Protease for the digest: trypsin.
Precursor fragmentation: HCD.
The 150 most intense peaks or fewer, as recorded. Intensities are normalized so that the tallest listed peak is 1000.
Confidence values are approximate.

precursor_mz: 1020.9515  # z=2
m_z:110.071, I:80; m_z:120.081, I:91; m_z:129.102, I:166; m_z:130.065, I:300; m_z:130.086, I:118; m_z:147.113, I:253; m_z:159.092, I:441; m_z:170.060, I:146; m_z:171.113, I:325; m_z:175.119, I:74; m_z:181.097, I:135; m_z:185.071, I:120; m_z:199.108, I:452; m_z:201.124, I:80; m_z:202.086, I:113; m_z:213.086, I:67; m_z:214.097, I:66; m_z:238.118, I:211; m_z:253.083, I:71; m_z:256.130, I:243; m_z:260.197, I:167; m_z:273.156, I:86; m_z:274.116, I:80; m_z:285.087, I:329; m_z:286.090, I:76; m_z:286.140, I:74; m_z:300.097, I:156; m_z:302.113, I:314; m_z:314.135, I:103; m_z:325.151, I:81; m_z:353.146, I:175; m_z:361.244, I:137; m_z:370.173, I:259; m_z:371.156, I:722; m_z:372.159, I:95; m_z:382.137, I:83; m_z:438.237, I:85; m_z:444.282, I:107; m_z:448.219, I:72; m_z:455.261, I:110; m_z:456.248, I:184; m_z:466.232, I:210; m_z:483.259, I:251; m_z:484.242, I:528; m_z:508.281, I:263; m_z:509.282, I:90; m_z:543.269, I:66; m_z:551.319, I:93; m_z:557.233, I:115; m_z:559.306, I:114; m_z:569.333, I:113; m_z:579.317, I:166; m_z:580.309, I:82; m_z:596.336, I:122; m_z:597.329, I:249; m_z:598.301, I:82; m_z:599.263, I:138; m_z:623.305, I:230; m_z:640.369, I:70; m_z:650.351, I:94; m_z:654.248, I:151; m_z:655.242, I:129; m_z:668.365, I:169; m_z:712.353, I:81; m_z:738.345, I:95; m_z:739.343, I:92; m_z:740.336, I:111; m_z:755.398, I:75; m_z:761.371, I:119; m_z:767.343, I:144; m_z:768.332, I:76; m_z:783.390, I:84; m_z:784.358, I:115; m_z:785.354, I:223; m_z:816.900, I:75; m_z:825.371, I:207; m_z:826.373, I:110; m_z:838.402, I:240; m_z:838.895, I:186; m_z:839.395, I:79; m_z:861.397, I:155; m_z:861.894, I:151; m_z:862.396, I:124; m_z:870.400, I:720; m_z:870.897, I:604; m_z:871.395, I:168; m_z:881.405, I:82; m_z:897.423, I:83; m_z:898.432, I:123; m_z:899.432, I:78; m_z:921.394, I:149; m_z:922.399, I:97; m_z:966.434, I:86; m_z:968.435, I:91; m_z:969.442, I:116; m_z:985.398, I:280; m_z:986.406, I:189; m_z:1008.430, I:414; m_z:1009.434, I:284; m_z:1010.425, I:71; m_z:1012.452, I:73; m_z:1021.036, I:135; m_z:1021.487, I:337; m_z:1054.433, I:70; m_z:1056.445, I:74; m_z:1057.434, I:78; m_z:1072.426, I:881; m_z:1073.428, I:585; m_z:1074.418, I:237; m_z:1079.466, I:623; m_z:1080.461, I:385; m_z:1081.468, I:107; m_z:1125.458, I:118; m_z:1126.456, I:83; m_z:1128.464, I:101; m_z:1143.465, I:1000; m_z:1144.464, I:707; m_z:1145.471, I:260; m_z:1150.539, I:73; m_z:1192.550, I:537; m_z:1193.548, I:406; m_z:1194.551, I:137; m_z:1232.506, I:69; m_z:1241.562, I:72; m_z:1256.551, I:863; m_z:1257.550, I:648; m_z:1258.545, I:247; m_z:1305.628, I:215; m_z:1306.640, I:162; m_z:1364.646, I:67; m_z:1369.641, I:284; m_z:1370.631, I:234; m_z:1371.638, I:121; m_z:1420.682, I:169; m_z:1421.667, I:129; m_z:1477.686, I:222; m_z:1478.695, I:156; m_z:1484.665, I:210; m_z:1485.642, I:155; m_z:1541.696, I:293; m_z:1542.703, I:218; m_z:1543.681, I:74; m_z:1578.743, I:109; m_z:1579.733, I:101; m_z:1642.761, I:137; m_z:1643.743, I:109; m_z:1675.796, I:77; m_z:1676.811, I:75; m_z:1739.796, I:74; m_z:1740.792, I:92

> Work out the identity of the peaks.
y1: 147.113
y2: 260.197
y3: 361.244
y4: 508.281
y5: 623.305
y6: 738.345
y7: 825.371
y8: 985.398
y9: 1072.426
y10: 1143.465
y11: 1256.551
y12: 1369.641
y13: 1484.665
y14: 1541.696
y15: 1642.761
y16: 1739.796
y16^2: 870.400
b2: 302.113
b5: 557.233
b7: 785.354
b8: 898.432
y1-H2O: 129.102
y1-NH3: 130.086
y4-CH4SO: 444.282
y5-CH4SO: 559.306
y7-CH4SO: 761.371
y8-CH4SO: 921.394
y9-CH4SO: 1008.430
y9-H2O: 1054.433
y10-CH4SO: 1079.466
y10-H2O: 1125.458
y11-CH4SO: 1192.550
y14-CH4SO: 1477.686
y15-CH4SO: 1578.743
y16-CH4SO: 1675.796
y16-CH4SO^2: 838.402
y16-H2O^2: 861.397
b6-H2O: 654.248
b6-NH3: 655.242
b7-H2O: 767.343
b7-NH3: 768.332
b8-NH3: 881.405
a2: 274.116
precursor-NH3^2: 1012.452
int(PT-CO): 171.113
int(PT-H2O): 181.097
int(PT): 199.108
int(DP): 213.086
int(PTG-H2O): 238.118
int(PTG): 256.130
int(GN[Deamidated]L): 286.140
int(DPT): 314.135
int(DPTG): 371.156
int(PTGN[Deamidated]L): 484.242
int(PTGN[Deamidated]LL): 597.329
Imm-W: 159.092
int(DPTG) M+1: 372.159
y4 M+1: 509.282
y6 M+1: 739.343
y7 M+1: 826.373
y16-H2O^2 M+1: 861.894
y16-H2O^2 M+2: 862.396
y16^2 M+1: 870.897
y16^2 M+2: 871.395
b8 M+1: 899.432
y8-CH4SO M+1: 922.399
y8 M+1: 986.406
y9-CH4SO M+1: 1009.434
y9 M+1: 1073.428
y10-CH4SO M+1: 1080.461
y10-CH4SO M+2: 1081.468
y10-H2O M+1: 1126.456
y10 M+1: 1144.464
y10 M+2: 1145.471
y11-CH4SO M+1: 1193.548
y11-CH4SO M+2: 1194.551
y11 M+1: 1257.550
y11 M+2: 1258.545
y14-CH4SO M+1: 1478.695
y14 M+1: 1542.703
y15-CH4SO M+1: 1579.733
y16-CH4SO M+1: 1676.811
y16 M+1: 1740.792

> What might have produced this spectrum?
#1 WDPTGN[Deamidated]LLASC[Carbamidomethyl]SDDM[Oxidation]TLK (very strong, 99%)

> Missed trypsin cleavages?
No, none.

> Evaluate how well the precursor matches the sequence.
Taking 1020.9481 as the calculated m/z, the error equals +3.3 ppm.

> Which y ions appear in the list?
y1, y2, y3, y4, y5, y6, y7, y8, y9, y10, y11, y12, y13, y14, y15 and y16.